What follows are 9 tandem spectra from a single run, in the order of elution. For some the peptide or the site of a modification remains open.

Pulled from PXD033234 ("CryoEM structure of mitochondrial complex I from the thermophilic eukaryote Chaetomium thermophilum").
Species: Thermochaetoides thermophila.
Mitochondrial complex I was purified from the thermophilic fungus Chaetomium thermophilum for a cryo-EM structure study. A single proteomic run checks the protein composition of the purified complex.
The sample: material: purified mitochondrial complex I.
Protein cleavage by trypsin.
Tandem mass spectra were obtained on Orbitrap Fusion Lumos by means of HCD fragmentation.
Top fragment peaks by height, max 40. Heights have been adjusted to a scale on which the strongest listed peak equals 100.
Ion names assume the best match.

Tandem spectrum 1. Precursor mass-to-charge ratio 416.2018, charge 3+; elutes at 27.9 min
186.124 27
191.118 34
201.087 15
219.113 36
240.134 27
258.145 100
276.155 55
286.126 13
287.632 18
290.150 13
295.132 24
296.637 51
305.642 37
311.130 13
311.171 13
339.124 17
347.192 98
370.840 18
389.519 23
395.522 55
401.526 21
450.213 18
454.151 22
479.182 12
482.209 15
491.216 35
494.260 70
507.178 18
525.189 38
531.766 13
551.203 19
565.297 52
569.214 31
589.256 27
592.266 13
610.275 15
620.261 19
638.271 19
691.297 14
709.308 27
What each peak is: y2 at 276.155 | y3 at 347.192 | y4 at 494.260 | y5 at 565.297 | b5 at 569.214 | y2-H2O at 258.145 | b5-H2O at 551.203 | internal-AFA at 290.150
Candidates:
1) TKEDAIAFAEK + an aluminium ion in place of three protons (+23.958 Da) (site open), probability 90%
From protein: NADH dehydrogenase [ubiquinone] iron-sulfur protein 4, mitochondrial (CTHT_0039340, G0S3Y7); Protein's organism: Chaetomium thermophilum; Measured neutral mass: 1245.584 Da

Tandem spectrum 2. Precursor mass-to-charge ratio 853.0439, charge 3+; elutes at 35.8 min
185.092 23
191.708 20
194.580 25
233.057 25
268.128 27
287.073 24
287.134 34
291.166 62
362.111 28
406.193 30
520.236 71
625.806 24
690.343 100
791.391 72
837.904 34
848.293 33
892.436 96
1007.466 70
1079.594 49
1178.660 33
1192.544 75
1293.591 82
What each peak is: y3 at 291.166 | y4 at 406.193 | y5 at 520.236 | y7 at 690.343 | y8 at 791.391 | y9 at 892.436 | y10 at 1007.466 | y12 at 1192.544 | y13 at 1293.591 | b3 at 362.111 | b8-NH3 at 848.293 | internal-SP at 185.092 | internal-TGQ at 287.134
Candidates:
1) NSC[Carbamidomethyl]GVEMSPSTLTGQDTTGINDGSK isolated at M+1, probability 90%
Modifications: carbamidomethylation on C3; Formula: C100H166N30O44S2; Backbone bonds with an ion: 10 of 24; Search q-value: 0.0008; From protein: Cholesterol oxidase (CTHT_0027980, G0S7F7); Protein's organism: Chaetomium thermophilum; Measured neutral mass: 2556.110 Da (M+1 peak)

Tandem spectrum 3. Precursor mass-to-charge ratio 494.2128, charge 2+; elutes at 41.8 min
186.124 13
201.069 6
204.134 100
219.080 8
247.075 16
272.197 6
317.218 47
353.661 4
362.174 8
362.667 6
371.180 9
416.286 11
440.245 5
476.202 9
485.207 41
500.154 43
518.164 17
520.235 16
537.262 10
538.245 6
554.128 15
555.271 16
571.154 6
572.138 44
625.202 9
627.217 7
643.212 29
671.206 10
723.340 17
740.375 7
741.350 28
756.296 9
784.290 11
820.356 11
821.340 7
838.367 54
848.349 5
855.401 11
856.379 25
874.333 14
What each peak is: y2 at 204.134 | y3 at 317.218 | y4 at 416.286 | y5 at 555.271 | y6 at 741.350 | y6²⁺ at 371.180 | y7 at 856.379 | b2 at 247.075 | b4 at 572.138 | b5 at 671.206 | b6 at 784.290 | y2-H2O at 186.124 | y5-H2O at 537.262 | y5-NH3 at 538.245 | y6-H2O at 723.340 | y6-H2O²⁺ at 362.174 | y6-NH3²⁺ at 362.667 | y7-H2O at 838.367 | b4-H2O at 554.128 | a2 at 219.080 | a5 at 643.212 | a6 at 756.296 | precursor-H2O²⁺ at 485.207
Candidates:
1) MDWDVLGK and an aluminium ion in place of three protons (+23.958 Da), position not fixed by the fragments, probability 90%
From protein: NADH dehydrogenase [ubiquinone] iron-sulfur protein 4, mitochondrial (CTHT_0039340, G0S3Y7); Protein's organism: Chaetomium thermophilum; Measured neutral mass: 986.411 Da

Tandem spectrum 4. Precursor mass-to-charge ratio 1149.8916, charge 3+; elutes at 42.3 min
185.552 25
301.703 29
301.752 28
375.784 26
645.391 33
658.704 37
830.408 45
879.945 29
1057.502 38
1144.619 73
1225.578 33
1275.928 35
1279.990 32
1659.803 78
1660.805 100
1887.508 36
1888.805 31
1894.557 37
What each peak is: y6 at 645.391 | y11 at 1144.619 | y16 at 1659.803 | y16²⁺ at 830.408 | y17²⁺ at 879.945 | b8 at 1057.502 | b10 at 1225.578 | y16 isotope at 1660.805
Candidates:
1) LQKWEEENPASTFQVPTDDSPDTSVGNIITK isolated at M+1, probability 60%
Measured neutral mass: 3446.653 Da (M+1 peak)

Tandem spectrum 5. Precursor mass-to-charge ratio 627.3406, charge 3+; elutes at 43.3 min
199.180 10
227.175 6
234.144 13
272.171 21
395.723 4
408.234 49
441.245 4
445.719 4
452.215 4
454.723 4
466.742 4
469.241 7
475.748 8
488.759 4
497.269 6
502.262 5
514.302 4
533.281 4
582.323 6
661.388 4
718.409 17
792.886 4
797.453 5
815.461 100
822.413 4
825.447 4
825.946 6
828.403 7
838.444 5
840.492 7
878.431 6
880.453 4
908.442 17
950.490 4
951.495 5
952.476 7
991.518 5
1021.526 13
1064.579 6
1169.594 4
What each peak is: y2 at 234.144 | y6 at 661.388 | y7 at 718.409 | y8 at 815.461 | y8²⁺ at 408.234 | b9 at 952.476 | b10²⁺ at 533.281 | y8-H2O at 797.453 | internal-II-CO at 199.180 | internal-II at 227.175 | internal-PGSNL at 469.241 | internal-PGSNLL at 582.323
Candidates:
1) TKAQSIIDALPGSNLLSK + an aluminium ion in place of three protons (+23.958 Da) (site open), probability 40%
Measured neutral mass: 1879.000 Da

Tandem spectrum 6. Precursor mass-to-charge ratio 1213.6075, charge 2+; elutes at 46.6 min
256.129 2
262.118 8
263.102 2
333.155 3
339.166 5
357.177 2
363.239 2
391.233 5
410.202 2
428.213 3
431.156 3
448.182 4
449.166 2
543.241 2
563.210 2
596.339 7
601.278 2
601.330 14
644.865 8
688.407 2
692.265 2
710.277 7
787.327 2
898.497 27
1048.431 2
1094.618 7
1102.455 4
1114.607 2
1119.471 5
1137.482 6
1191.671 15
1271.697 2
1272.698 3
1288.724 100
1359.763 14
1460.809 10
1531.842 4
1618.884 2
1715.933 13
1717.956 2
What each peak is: y5 at 601.330 | y8 at 898.497 | y10 at 1094.618 | y11 at 1191.671 | y11²⁺ at 596.339 | y12 at 1288.724 | y12²⁺ at 644.865 | y13 at 1359.763 | y14 at 1460.809 | y15 at 1531.842 | y16 at 1618.884 | y17 at 1715.933 | b2 at 262.118 | b3 at 333.155 | b4 at 448.182 | b6 at 710.277 | b11 at 1137.482 | y12-NH3 at 1271.697 | b4-NH3 at 431.156 | b6-H2O at 692.265 | b10-H2O at 1048.431 | b11-H2O at 1119.471 | internal-PSA at 256.129 | internal-DF at 263.102 | internal-PSAT at 357.177 | internal-PPPV at 391.233 | internal-PSATA at 428.213 | internal-ADFD at 449.166 | y12-NH3 isotope at 1272.698
Candidates:
1) FNADFDPSATAPPPVPSLPSIER isolated at M+1, probability 99%
Modifications: none; Formula: C110H165N27O35; Backbone bonds with an ion: 13 of 22; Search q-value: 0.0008; From protein: Exocyst complex component EXO84 (CTHT_0034630, G0S6E5); Protein's organism: Chaetomium thermophilum; Measured neutral mass: 2425.200 Da (M+1 peak)

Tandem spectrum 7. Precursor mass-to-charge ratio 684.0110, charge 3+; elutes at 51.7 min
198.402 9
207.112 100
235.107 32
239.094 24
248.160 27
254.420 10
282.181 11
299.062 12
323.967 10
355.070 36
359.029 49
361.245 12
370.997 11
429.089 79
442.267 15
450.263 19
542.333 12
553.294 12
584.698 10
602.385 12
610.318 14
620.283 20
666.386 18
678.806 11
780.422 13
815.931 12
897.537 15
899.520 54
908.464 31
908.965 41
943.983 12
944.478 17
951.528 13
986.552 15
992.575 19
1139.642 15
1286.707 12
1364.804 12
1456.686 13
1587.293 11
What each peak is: y2 at 248.160 | y3 at 361.245 | y6 at 602.385 | y9 at 992.575 | y10 at 1139.642 | y11 at 1286.707 | y16²⁺ at 908.464 | y17²⁺ at 943.983 | b2 at 235.107 | a2 at 207.112 | y16²⁺ isotope at 908.965 | y17²⁺ isotope at 944.478
Candidates:
1) YAADN[Deamidated]DLFFKDFAAVITK, probability 90%
Modifications: deamidation on N5; Formula: C97H140N20O29; Backbone bonds with an ion: 8 of 17; From protein: Peroxidase (CTHT_0054130, G0SBM7); Protein's organism: Chaetomium thermophilum; Measured neutral mass: 2049.011 Da

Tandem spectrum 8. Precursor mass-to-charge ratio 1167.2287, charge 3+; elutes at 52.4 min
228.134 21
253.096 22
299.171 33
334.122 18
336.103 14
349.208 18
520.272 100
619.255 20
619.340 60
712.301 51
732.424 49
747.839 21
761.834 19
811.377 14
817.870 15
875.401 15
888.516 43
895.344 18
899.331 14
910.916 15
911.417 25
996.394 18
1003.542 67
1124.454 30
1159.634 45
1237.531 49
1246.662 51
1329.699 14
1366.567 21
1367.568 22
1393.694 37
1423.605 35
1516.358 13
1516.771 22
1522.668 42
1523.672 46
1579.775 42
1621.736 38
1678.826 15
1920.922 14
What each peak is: y3 at 349.208 | y5 at 520.272 | y6 at 619.340 | y7 at 732.424 | y9 at 888.516 | y10 at 1003.542 | y12 at 1159.634 | y13 at 1246.662 | y14 at 1393.694 | y15 at 1579.775 | b8 at 895.344 | b9 at 996.394 | b10 at 1124.454 | b11 at 1237.531 | b12 at 1366.567 | b13 at 1423.605 | b13²⁺ at 712.301 | b14 at 1522.668 | b14²⁺ at 761.834 | b15 at 1621.736 | b15²⁺ at 811.377 | b16²⁺ at 875.401 | b17²⁺ at 910.916 | y14-CH4SO at 1329.699 | internal-VQ at 228.134 | internal-VQA at 299.171 | internal-WM[Oxidation] at 334.122 | b17²⁺ isotope at 911.417 | b12 isotope at 1367.568 | b14 isotope at 1523.672
Candidates:
1) VSPDEDHDTQIEGVVQAVWM[Oxidation]SGVDGVIVGNTTK isolated at M+1, probability 98%
Modifications: oxidation on M20; Formula: C149H236N40O55S; Backbone bonds with an ion: 20 of 32; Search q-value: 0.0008; From protein: Putative dihydroorotate protein (CTHT_0037330, G0S7X5); Protein's organism: Chaetomium thermophilum; Measured neutral mass: 3498.664 Da (M+1 peak)

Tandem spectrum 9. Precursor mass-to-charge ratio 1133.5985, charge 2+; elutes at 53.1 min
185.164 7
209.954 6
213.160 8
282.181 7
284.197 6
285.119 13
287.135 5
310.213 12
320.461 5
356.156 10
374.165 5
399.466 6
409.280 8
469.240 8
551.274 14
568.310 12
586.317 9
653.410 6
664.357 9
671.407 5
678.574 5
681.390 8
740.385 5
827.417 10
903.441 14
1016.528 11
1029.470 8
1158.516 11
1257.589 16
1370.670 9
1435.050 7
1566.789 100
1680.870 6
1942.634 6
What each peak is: y4 at 551.274 | y5 at 664.357 | y6 at 827.417 | y8 at 1029.470 | y9 at 1158.516 | y10 at 1257.589 | y11 at 1370.670 | y13 at 1566.789 | b2 at 213.160 | b3 at 284.197 | b6 at 586.317 | b6-H2O at 568.310 | b7-H2O at 681.390 | a2 at 185.164 | internal-ATN at 287.135 | internal-IPV at 310.213 | internal-ATNS at 374.165 | internal-PVLV at 409.280
Candidates:
1) VLATNSIPVLVESDYIC[Carbamidomethyl]MLK isolated at M+1, probability 99%
Modifications: carbamidomethylation on C17; Formula: C101H169N23O31S2; Backbone bonds with an ion: 11 of 19; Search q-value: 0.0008; From protein: Putative resistance protein (CTHT_0025910, G0S691); Protein's organism: Chaetomium thermophilum; Measured neutral mass: 2265.182 Da (M+1 peak)